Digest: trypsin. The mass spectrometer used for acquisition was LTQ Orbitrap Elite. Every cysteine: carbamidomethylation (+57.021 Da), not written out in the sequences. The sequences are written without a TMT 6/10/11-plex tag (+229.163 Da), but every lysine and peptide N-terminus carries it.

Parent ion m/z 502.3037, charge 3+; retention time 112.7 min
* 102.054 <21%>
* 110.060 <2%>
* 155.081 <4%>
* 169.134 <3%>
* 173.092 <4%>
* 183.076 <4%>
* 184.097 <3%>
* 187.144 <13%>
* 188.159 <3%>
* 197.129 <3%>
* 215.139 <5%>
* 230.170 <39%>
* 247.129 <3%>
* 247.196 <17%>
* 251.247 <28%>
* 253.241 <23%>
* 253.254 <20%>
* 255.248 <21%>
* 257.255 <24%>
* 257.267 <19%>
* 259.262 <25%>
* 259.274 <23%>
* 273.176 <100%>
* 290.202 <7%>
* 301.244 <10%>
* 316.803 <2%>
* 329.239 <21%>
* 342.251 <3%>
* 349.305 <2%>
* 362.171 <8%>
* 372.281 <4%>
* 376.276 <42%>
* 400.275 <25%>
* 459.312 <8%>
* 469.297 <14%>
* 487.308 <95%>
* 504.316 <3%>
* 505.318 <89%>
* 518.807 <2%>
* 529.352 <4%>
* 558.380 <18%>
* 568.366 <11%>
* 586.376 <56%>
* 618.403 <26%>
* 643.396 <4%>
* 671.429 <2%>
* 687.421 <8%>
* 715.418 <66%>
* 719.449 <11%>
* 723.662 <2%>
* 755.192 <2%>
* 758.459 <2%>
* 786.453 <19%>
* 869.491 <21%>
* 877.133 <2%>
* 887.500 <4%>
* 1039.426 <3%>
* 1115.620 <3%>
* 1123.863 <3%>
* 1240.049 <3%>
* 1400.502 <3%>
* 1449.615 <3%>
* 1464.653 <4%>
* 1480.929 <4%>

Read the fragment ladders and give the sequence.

The 3+ precursor at m/z 502.3037 corresponds to a neutral mass of 1503.889 Da.

Series: y; read from: C-terminus; start: water plus a proton (19.018):
y1 376.276: +357.258 = K(+229.16)
y2 505.318: +129.042 = E
y3 618.403: +113.085 = L/I
y4 719.449: +101.046 = T
The last y ion falls 785.45 short of MH+, which corresponds to residues left unassigned

Starting from a proton (1.007), the b series reads from the N-terminus:
b1 329.239: +328.232 = V with the terminal +229.16
b2 400.275: +71.036 = A
b3 487.308: +87.033 = S
b4 586.376: +99.068 = V
b5 715.418: +129.042 = E
b6 786.453: +71.035 = A
b7 887.500: +101.047 = T
MH+ - H2O - last b ion: 599.39 = residues left unassigned

Spectrum assigned to VASVEATLEK (calc. 1503.891 Da). The mass differences alone cannot distinguish L from I.

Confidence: 0.99
Peak annotations: immonium E (102.054); internal AT-18 (155.081); internal AT (173.092); internal TL-28 (187.144); internal TL-18 (197.129); internal TL (215.139); intact tag (230.170); a1 (301.244); b1 (329.239); a2 (372.281); y1 (376.276); b2 (400.275); a3 (459.312); b3-18 (469.297); b3 (487.308); y2 (505.318); a4 (558.380); b4-18 (568.366); b4 (586.376); y3 (618.403); a5 (687.421); b5 (715.418); y4 (719.449); a6 (758.459); b6 (786.453); b7-18 (869.491); b7 (887.500)